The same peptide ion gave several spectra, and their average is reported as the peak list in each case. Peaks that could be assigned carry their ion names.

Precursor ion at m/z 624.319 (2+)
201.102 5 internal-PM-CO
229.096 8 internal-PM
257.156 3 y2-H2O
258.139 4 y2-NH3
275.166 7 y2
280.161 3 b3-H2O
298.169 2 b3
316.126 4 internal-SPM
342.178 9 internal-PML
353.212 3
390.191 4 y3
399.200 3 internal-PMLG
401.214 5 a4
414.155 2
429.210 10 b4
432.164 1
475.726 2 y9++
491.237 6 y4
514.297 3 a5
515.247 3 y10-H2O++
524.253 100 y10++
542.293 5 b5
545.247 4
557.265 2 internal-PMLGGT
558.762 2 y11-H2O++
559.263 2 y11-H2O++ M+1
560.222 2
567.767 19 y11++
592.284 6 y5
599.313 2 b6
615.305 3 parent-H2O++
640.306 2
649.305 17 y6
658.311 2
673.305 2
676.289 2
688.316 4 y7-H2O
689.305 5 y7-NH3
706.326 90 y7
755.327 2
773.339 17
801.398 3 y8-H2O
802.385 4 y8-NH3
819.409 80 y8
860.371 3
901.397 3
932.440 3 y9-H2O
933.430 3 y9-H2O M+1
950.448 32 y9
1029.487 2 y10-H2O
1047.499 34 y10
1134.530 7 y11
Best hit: ISPMLGGTTDQK [99%]
Modifications: none
Chemical formula: C52H90N14O19S
Theoretical neutral mass: 1246.6227 Da
Cleavages seen: 10 of 11
Protein match: Glutathione S-transferase 1 (GST1, P12653)
Residues: 119-130

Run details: The sample was sourced from Zea mays. Fragmentation was done with CID.